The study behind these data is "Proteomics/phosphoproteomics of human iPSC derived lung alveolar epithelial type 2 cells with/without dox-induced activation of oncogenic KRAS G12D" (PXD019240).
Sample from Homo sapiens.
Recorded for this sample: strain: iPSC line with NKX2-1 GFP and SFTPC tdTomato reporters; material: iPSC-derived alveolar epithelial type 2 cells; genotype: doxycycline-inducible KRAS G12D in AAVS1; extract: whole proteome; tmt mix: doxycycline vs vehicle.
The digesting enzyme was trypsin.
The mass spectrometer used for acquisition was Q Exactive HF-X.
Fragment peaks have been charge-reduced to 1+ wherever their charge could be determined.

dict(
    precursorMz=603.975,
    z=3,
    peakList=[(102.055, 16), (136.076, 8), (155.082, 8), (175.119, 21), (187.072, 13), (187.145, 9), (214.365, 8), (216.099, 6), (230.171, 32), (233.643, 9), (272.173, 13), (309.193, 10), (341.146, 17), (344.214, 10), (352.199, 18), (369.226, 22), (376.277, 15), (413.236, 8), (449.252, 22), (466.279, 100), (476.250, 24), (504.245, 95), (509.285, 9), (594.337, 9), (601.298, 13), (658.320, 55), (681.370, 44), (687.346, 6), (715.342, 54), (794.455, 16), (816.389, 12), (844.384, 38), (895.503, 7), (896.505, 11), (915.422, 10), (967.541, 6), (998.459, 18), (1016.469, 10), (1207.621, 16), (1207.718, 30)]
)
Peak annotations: 102.06 immonium E | 155.08 internal-PG | 175.12 y1 | 187.07 internal-GE | 216.10 internal-SQ | 230.17 cleaved tag | 233.64 y4++ | 272.17 y2 | 341.15 internal-PGGE | 344.21 b2 | 352.20 y3-NH3 | 369.23 y3 | 449.25 y4-NH3 | 466.28 y4 | 476.25 a3 | 504.25 b3 | 594.34 y5 | 601.30 b4 | 658.32 b5 | 681.37 y6 | 687.35 a6 | 715.34 b6 | 794.46 y7 | 816.39 a7 | 844.38 b7 | 895.50 y8 | 915.42 b8 | 998.46 b9-H2O | 1016.47 b9
Top candidate: [+229.1629]-GGC[+57.0215]PGGEATLSQPPPR 0.99
Mods: a TMT 6/10/11-plex tag on the N-terminus and carbamidomethylation on C3
Share of listed intensity explained: 85%
Cleavages seen: 14 of 15
Residues the ladder does not order: G1-G2